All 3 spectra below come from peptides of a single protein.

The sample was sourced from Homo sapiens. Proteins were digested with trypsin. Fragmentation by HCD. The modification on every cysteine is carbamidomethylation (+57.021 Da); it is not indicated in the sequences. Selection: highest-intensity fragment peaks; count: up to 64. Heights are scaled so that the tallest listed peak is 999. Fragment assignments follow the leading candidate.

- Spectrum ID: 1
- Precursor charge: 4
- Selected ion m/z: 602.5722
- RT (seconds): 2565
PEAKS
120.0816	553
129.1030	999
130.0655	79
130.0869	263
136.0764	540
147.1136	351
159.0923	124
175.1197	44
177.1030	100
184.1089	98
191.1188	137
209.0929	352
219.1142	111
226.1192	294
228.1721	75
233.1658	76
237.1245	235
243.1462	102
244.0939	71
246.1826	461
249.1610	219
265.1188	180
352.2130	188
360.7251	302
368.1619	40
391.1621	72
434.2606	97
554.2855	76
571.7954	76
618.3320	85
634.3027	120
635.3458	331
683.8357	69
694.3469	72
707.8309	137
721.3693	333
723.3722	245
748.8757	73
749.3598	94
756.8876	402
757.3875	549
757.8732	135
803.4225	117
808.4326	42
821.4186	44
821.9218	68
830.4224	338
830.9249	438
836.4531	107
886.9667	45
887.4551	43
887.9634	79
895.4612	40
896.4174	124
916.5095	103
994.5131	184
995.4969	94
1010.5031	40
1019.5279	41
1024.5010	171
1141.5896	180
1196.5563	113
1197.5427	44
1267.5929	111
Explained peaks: immonium F (120.08) | y(1)-H2O+ (129.10) | y(1)-NH3+ (130.09) | immonium Y (136.08) | y(1)+ (147.11) | immonium W (159.09) | int FA-CO (191.12) | int FA (219.11) | b(2)-NH3+ (226.12) | y(2)-H2O+ (228.17) | int TY-CO (237.12) | b(2)+ (243.15) | int NE (244.09) | y(2)+ (246.18) | int TY (265.12) | int FAGD (391.16) | b(5)-NH3+ (618.33) | y(11)++ (721.37) | y(12)++ (756.89) | y(12)++ isotope (757.39) | y(6)+ (808.43) | y(13)-H2O++ (821.42) | y(13)-H2O++ isotope (821.92) | y(13)++ (830.42) | y(13)++ isotope (830.92) | y(14)++ (886.97) | y(7)+ (994.51) | y(16)-NH3++ (1010.50) | y(8)+ (1141.59)
Shortlist:
#1 NKKTYIFAGDKFWRYNEVK 99%

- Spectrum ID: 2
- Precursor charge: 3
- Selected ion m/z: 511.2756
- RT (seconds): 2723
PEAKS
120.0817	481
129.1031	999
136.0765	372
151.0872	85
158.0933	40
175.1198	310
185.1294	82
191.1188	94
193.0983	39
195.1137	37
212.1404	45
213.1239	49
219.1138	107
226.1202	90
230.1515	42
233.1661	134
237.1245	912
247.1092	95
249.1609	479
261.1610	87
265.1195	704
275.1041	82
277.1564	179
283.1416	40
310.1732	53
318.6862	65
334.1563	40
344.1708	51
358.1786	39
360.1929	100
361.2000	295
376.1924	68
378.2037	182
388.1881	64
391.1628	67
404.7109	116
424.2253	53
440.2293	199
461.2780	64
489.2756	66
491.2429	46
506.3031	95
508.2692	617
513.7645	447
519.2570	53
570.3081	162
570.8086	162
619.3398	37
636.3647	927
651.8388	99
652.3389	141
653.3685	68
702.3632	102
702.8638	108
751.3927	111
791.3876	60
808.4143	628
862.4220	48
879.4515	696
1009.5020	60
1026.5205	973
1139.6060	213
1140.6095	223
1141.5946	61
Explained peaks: immonium F (120.08) | immonium Y (136.08) | y(1)-NH3+ (158.09) | y(1)+ (175.12) | int FA-CO (191.12) | b(2)-H2O+ (212.14) | b(2)-NH3+ (213.12) | int FA (219.11) | b(2)+ (230.15) | int IF-CO (233.17) | int TY-CO (237.12) | int TY-H2O (247.11) | int YI-CO (249.16) | int IF (261.16) | int TY (265.12) | int YI (277.16) | y(4)-NH3++ (310.17) | y(4)++ (318.69) | int FW (334.16) | y(2)-NH3+ (344.17) | int TYI-H2O (360.19) | y(2)+ (361.20) | b(3)-NH3+ (376.19) | int TYI (378.20) | int FAGD (391.16) | y(6)++ (404.71) | int YIF (424.23) | y(7)++ (440.23) | b(4)-NH3+ (489.28) | y(3)-NH3+ (491.24) | b(4)+ (506.30) | y(3)+ (508.27) | y(8)++ (513.76) | y(9)++ (570.31) | y(9)++ isotope (570.81) | y(4)-NH3+ (619.34) | y(4)+ (636.36) | y(10)++ (651.84) | y(10)++ isotope (652.34) | b(5)+ (653.37) | y(11)++ (702.36) | y(11)++ isotope (702.86) | y(5)+ (751.39) | y(6)-NH3+ (791.39) | y(6)+ (808.41) | y(7)-NH3+ (862.42) | y(7)+ (879.45) | y(8)-NH3+ (1009.50) | y(8)+ (1026.52) | y(9)+ (1139.61) | y(9)+ isotope (1140.61)
Shortlist:
#1 KTYIFAGDKFWR 99%

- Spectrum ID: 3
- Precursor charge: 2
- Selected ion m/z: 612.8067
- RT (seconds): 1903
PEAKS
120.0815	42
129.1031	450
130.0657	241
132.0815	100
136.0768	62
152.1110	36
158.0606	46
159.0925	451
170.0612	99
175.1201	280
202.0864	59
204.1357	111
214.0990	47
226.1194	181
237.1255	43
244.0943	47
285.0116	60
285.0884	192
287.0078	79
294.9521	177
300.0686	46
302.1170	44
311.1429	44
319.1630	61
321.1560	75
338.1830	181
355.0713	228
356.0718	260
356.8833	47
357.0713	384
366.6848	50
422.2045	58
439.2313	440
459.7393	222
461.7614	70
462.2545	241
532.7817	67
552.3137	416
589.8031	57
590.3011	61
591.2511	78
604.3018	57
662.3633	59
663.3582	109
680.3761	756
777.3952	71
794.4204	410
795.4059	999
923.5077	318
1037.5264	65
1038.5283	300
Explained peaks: immonium Y (136.08) | immonium W (159.09) | y(1)+ (175.12) | int N[+0.9840]Q (244.09) | b(2)+ (302.12) | y(2)-NH3+ (321.16) | y(2)+ (338.18) | y(3)-NH3+ (422.20) | y(3)+ (439.23) | y(7)++ (462.25) | y(4)+ (552.31) | prec-NH3++ (604.30) | y(5)-H2O+ (662.36) | y(5)-NH3+ (663.36) | y(5)+ (680.38) | y(6)-H2O+ (777.40) | y(6)+ (795.41) | y(7)+ (923.51) | y(8)+ (1038.53)
Shortlist:
#1 WDKN[+0.9840]QITYR 98%

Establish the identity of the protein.
72 kDa type IV collagenase (MMP2, P08253).

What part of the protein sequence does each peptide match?
WDKNQITYR (119-127), NKKTYIFAGDKFWRYNEVK (577-595), KTYIFAGDKFWR (579-590).

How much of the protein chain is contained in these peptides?
4% coverage, from 28 of 660 residues.